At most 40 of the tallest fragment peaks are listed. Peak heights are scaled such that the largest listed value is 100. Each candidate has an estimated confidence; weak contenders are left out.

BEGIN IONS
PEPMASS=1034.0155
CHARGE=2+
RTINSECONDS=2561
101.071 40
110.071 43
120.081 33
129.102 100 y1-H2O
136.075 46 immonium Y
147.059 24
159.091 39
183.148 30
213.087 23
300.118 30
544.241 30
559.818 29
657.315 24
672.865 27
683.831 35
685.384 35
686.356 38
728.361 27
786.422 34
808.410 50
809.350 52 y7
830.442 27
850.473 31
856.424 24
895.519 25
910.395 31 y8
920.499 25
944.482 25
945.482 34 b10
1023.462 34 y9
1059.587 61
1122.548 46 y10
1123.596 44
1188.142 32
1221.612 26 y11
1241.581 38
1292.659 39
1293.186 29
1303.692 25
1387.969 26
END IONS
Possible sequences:
* AAGSLSIDMVVLTPDCYSPK (fairly high, 90%)
PTMs: none; Calculated monoisotopic mass: 2066.0064 Da; Mass error: +4.9 ppm; Matched intensity: 26%; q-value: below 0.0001; Protein match: Transcriptional regulator, DeoR family (Amuc_0468, B2UNT6); Location: 156-175; Protein's organism: Akkermansia muciniphila; Neutral mass: 2066.016 Da; Order not shown by the fragments: A1-M9, P14-K20

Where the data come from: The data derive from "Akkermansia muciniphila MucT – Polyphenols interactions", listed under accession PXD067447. organism=Akkermansia muciniphila ATCC BAA-835. Cell pellets lysed by sonication in Tris buffer, proteins reduced, alkylated and trypsin digested; peptides analysed by nanoLC-MS/MS on an nLC1000 with an Orbitrap Exploris 480. Protease used: trypsin. The instrument was Orbitrap Exploris 480, and the fragmentation method was HCD.